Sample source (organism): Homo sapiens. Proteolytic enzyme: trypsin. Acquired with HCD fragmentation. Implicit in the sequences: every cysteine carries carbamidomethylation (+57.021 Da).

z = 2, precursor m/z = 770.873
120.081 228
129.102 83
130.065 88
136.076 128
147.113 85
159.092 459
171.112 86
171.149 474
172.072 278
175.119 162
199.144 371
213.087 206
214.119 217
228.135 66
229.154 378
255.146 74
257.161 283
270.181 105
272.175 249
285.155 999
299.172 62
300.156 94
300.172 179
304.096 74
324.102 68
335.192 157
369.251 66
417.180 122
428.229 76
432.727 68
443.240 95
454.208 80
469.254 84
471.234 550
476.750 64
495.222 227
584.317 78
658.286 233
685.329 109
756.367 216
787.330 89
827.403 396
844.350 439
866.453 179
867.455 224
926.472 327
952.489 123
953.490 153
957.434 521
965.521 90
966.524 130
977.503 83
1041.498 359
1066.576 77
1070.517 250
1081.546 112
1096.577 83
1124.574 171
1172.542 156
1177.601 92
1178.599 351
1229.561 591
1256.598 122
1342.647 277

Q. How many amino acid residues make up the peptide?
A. 13 residues in total.

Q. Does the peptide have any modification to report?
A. Affirmative: carbamylation on the N-terminus.

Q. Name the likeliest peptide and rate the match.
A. (carb)-GALWILGEYCSTK (confidence 0.90)

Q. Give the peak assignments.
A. 129.10 y1-H2O | 136.08 Imm-Y | 147.11 y1 | 159.09 Imm-W | 172.07 b2 | 257.16 a3 | 285.16 b3 | 300.16 int. LGE | 335.19 y3 | 443.24 a4 | 471.23 b4 | 495.22 y4 | 584.32 b5 | 658.29 y5 | 787.33 y6 | 844.35 y7 | 957.43 y8 | 1070.52 y9 | 1256.60 y10

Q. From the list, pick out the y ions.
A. y1, y3, y4, y5, y6, y7, y8, y9 and y10.

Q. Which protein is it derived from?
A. Coatomer subunit beta (COPB1, P53618), residues 457 to 469.

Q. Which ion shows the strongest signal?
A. The identity of the m/z 285.155 peak is b3: the first 3 residues (GAL), charge 1+.